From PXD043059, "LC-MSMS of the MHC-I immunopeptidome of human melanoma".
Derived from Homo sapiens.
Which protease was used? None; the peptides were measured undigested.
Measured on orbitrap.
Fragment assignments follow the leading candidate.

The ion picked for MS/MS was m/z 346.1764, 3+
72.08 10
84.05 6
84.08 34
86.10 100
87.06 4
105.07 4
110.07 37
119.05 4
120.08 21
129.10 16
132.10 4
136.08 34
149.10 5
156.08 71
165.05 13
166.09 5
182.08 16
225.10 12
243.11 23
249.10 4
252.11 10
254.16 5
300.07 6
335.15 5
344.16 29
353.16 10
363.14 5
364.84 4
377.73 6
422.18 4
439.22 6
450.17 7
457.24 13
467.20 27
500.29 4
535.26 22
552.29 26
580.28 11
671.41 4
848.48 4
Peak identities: 156.08 y_1+ +H; 243.11 y_2+ +S; 344.16 y_3+ +T; 457.24 y_4+ +L; 353.16 b_3+ +SQH; 467.20 b_4+ +N; 580.28 b_5+ +I; 225.10 y_2-H2O+; 335.15 b_3-H2O+; 450.17 b_4-NH3+; 552.29 a_5+; 252.11 int HN; 84.05 imm. Q-NH3; 86.10 imm. L/I; 87.06 imm. N; 110.07 imm. H
Putative peptide: SQHNILTSH, confident
PTMs: none | Backbone bonds with an ion: 6 of 8 | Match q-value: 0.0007 | Protein match: Ligand-dependent nuclear receptor-interacting factor 1 (LRIF1, Q5T3J3) | Taxon: Homo sapiens | Measured neutral mass: 1035.507 Da | Order taken from the database: S1-H3